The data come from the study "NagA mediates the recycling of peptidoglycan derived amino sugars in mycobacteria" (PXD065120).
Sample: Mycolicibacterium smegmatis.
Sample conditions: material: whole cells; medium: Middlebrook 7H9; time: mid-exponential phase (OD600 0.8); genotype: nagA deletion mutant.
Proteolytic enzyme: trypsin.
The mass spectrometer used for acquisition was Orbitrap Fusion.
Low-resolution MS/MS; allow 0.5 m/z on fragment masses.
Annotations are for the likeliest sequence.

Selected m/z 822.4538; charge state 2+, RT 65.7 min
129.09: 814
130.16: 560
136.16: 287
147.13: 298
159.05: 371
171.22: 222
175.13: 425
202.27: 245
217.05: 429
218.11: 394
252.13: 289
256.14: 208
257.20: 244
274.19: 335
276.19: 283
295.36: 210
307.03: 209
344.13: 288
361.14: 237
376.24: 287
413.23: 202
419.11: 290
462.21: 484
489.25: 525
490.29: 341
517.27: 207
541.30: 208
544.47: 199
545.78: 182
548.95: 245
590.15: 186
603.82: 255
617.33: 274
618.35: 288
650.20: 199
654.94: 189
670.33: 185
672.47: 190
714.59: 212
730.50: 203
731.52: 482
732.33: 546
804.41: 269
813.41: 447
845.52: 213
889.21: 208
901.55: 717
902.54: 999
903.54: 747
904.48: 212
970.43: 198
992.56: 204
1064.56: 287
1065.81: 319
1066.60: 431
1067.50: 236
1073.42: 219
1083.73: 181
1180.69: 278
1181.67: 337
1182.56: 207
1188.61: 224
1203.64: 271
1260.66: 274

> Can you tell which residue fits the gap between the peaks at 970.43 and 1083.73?
gap=113.30; residue=leucine or isoleucine (L/I); residue mass=113.08

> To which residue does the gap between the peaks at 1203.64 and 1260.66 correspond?
The residue mass of glycine (G) is 57.02, which matches the gap of 57.02.

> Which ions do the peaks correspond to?
147.13 is y1 +K, 276.19 is y2 +E, 462.21 is y3 +W, 1203.64 is y10, 1260.66 is y11 +G, 970.43 is b10, 1083.73 is b11 +L, 129.09 is y1-H2O, 295.36 is b3-H2O, 413.23 is a5, 813.41 is prec-H2O 2+, 159.05 is Imm-W

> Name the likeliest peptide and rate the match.
1. KALAGTEVAELVWEK [near certain]

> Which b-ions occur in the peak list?
b10 and b11.

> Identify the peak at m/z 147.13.
For m/z 147.13, the assignment is y1: the last residue (K), charge 1+.

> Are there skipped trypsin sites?
Missed after K1; count 1.